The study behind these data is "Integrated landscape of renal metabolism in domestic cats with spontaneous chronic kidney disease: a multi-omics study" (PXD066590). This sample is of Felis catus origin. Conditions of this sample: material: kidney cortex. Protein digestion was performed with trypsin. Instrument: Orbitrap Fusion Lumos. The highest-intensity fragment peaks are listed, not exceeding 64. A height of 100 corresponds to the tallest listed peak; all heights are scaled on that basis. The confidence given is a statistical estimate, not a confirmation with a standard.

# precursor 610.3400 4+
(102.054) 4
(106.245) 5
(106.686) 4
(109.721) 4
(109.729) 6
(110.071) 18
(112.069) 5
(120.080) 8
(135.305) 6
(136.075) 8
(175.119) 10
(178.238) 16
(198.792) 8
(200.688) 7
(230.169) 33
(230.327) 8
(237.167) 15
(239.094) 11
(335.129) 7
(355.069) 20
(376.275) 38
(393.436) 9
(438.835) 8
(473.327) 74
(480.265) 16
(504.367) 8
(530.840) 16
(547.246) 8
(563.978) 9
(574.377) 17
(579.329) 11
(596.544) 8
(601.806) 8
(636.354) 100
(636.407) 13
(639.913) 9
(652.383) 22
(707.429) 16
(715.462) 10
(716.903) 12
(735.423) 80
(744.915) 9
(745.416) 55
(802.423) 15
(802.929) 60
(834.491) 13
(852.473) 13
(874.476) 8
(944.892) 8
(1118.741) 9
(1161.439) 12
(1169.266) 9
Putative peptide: [TMT6plex]-SYVGVVDGENEK[TMT6plex]ETPK[TMT6plex]
Match probability: 99%
Modified residues: a TMT 6/10/11-plex tag on the N-terminus, a TMT 6/10/11-plex tag on K12 and a TMT 6/10/11-plex tag on K16; Molecular formula: C99[13C]12H179N22[15N]3O35; Monoisotopic mass: 2437.3309 Da; Precursor error: -0.0 ppm; Intensity explained: 65%; Bond coverage: 12 of 15; From protein: Villin-1 (VIL1, A0ABI7YPH3); Position in protein: 206-221; Species: Felis catus; Order taken from the database: S1-Y2, N10-E11, K12-E13
Explained peaks:
imm(E): 102.054
imm(Y): 136.075
whole tag: 230.169
y2++: 237.167
y1: 376.275
y2: 473.327
b2: 480.265
y5++: 530.840
y3: 574.377
b3: 579.329
b4: 636.354
y7++: 652.383
a5: 707.429
y8++: 716.903
b5: 735.423
y9++: 745.416
y10++: 802.929
b6: 834.491